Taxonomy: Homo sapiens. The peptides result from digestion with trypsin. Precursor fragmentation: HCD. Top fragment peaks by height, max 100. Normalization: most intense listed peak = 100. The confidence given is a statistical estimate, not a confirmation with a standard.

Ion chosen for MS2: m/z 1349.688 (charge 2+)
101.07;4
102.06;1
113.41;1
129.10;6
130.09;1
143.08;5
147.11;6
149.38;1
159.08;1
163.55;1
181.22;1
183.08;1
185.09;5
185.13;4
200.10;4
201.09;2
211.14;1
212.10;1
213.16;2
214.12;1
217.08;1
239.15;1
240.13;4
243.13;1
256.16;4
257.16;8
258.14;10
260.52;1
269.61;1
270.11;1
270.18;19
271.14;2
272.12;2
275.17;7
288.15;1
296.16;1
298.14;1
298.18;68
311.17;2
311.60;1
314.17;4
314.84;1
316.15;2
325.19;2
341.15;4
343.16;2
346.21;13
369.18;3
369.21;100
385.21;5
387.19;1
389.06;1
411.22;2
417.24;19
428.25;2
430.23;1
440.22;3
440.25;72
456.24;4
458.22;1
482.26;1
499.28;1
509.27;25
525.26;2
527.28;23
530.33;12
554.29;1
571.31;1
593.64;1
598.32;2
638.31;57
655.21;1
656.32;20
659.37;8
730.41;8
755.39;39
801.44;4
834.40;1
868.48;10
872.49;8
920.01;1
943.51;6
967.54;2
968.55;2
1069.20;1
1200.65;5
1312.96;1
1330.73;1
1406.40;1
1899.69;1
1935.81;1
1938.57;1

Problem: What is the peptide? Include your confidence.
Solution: {"[+42.0106]-AAIAASEVLVDSAEEGSLAAAAELAAQK": "99%"}

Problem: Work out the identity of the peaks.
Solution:
  147.11 y1
  275.17 y2
  346.21 y3
  417.24 y4
  530.33 y5
  659.37 y6
  730.41 y7
  801.44 y8
  872.49 y9
  943.51 y10
  1200.65 y13
  185.09 b2
  298.18 b3
  369.21 b4
  440.25 b5
  527.28 b6
  656.32 b7
  755.39 b8
  868.48 b9
  967.54 b10
  129.10 y1-H2O
  130.09 y1-NH3
  257.16 y2-H2O
  258.14 y2-NH3
  509.27 b6-H2O
  638.31 b7-H2O
  270.18 a3
  499.28 a6
  143.08 internal-AA
  159.08 internal-AS
  183.08 internal-AE-H2O
  185.13 internal-AI
  200.10 internal-AQ
  201.09 internal-AE
  213.16 internal-VL
  214.12 internal-AAA
  217.08 internal-SE
  243.13 internal-EL
  256.16 internal-AIA
  271.14 internal-AAQ
  272.12 internal-AAE
  296.16 internal-AEL-H2O
  298.14 internal-SEV-H2O
  314.17 internal-AEL
  316.15 internal-SEV
  343.16 internal-AAAE
  385.21 internal-AAEL
  387.19 internal-ASEV
  101.07 Imm-Q
  102.06 Imm-E
  968.55 b10 isotope

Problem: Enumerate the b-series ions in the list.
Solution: b2, b3, b4, b5, b6, b7, b8, b9 and b10.